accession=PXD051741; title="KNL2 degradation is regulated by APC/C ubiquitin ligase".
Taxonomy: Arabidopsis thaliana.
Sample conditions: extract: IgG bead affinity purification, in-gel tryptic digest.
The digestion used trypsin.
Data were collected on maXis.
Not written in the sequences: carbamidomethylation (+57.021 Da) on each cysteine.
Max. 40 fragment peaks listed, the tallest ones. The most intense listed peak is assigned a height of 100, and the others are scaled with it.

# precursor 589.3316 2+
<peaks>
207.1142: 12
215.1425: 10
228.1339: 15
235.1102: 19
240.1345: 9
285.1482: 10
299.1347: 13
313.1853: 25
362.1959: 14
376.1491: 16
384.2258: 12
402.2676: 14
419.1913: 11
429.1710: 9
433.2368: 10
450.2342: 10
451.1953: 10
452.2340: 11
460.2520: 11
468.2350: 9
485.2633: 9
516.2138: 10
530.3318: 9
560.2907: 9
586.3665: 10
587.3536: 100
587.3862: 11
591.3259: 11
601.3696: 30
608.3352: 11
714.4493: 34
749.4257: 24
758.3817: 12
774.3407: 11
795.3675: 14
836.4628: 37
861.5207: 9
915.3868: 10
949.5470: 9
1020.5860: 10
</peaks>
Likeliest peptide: QSTFLAQLAAK
Certainty: 0.99
Calculated monoisotopic mass: 1176.6503 Da
Error: -1.4 ppm
Cleavages seen: 5 of 10
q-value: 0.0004
Peak identities:
<peaks>
207.1142: 12 none
215.1425: 10 none
228.1339: 15 none
235.1102: 19 none
240.1345: 9 none
285.1482: 10 none
299.1347: 13 b3-H2O
313.1853: 25 none
362.1959: 14 none
376.1491: 16 none
384.2258: 12 none
402.2676: 14 y4
419.1913: 11 none
429.1710: 9 none
433.2368: 10 none
450.2342: 10 none
451.1953: 10 none
452.2340: 11 none
460.2520: 11 none
468.2350: 9 none
485.2633: 9 none
516.2138: 10 none
530.3318: 9 y5
560.2907: 9 none
586.3665: 10 none
587.3536: 100 none
587.3862: 11 none
591.3259: 11 none
601.3696: 30 y6
608.3352: 11 none
714.4493: 34 y7
749.4257: 24 none
758.3817: 12 b7-H2O
774.3407: 11 none
795.3675: 14 none
836.4628: 37 none
861.5207: 9 y8
915.3868: 10 none
949.5470: 9 none
1020.5860: 10 none
</peaks>